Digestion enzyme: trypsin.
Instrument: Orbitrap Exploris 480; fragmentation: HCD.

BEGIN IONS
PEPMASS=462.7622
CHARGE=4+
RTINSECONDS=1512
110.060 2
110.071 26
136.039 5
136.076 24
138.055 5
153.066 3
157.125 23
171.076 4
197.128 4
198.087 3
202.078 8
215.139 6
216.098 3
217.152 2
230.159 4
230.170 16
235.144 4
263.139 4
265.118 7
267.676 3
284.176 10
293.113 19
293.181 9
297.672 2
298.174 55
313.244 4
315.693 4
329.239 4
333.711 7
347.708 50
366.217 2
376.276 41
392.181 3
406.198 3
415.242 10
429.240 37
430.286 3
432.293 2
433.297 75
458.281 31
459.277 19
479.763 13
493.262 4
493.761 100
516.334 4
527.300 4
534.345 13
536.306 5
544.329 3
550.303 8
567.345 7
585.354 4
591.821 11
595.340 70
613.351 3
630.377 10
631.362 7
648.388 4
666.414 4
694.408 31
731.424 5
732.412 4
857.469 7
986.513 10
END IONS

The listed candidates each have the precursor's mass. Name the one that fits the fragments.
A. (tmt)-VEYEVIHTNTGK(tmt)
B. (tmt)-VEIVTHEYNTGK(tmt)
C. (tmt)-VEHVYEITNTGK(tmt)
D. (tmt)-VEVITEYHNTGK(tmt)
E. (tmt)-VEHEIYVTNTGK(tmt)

Answer: C
Matching b and y ions: 9 for A, 8 for B, 17 for C, 8 for D and 11 for E.

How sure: 99%
Annotation:
493.761	b(6)++
433.297	y(2)+
595.340	b(3)+
298.174	b(3)++
347.708	b(4)++
376.276	y(1)+
429.240	b(5)++
458.281	b(2)+
694.408	b(4)+
110.071	immonium H
136.076	immonium Y
293.113	internal YE
230.170	whole tag
534.345	y(3)+
591.821	b(8)-H2O++
630.377	y(4)-H2O+
986.513	b(6)+
550.303	b(7)++
265.118	internal YE-CO
567.345	a(3)+
631.362	y(4)-NH3+
857.469	b(5)+
215.139	internal IT
731.424	y(5)-H2O+
329.239	b(1)+
235.144	internal VY-CO
666.414	a(4)+
263.139	internal VY
516.334	y(3)-H2O+
315.693	y(4)-H2O++
648.388	y(4)+
197.128	internal IT-H2O
732.412	y(5)-NH3+
392.181	internal VYE
216.098	internal TN
267.676	y(3)++
430.286	a(2)+
406.198	internal YEI
198.087	internal TN-H2O
366.217	y(5)-H2O++
217.152	y(2)++